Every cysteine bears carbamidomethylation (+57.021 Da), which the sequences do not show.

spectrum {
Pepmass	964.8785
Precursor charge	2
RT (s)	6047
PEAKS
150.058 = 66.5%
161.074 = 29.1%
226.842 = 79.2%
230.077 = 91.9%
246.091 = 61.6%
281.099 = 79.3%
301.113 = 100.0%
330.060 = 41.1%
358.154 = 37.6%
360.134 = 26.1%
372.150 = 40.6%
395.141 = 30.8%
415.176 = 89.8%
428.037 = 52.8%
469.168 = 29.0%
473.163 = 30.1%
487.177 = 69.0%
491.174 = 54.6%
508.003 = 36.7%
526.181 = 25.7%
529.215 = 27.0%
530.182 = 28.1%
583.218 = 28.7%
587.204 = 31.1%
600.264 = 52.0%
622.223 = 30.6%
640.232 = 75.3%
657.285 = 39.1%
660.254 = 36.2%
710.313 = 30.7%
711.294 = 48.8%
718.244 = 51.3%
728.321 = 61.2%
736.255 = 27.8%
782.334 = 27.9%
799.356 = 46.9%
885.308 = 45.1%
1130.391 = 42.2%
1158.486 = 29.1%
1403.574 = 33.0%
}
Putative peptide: NDAADLGAAGGMGGMGGMGGMM
Assignment confidence: 0.99
Precursor mass error: +3.6 ppm
Share of listed intensity explained: 60%
Bond coverage: 15 of 21
Ions assigned: 150.058 = y1 | 230.077 = b2 | 246.091 = int GGM | 281.099 = y2 | 301.113 = b3 | 372.150 = b4 | 395.141 = y4 | 469.168 = b5-H2O | 487.177 = b5 | 526.181 = y5 | 600.264 = b6 | 640.232 = y7 | 657.285 = b7 | 710.313 = b8-H2O | 711.294 = b8-NH3 | 728.321 = b8 | 782.334 = b9-NH3 | 799.356 = b9 | 885.308 = y10 | 1130.391 = y13 | 1158.486 = b14 | 1403.574 = b17

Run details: Origin (species): Escherichia coli. Recorded for this sample: material: cells. The protease used was trypsin. Note that fragmentation was by HCD.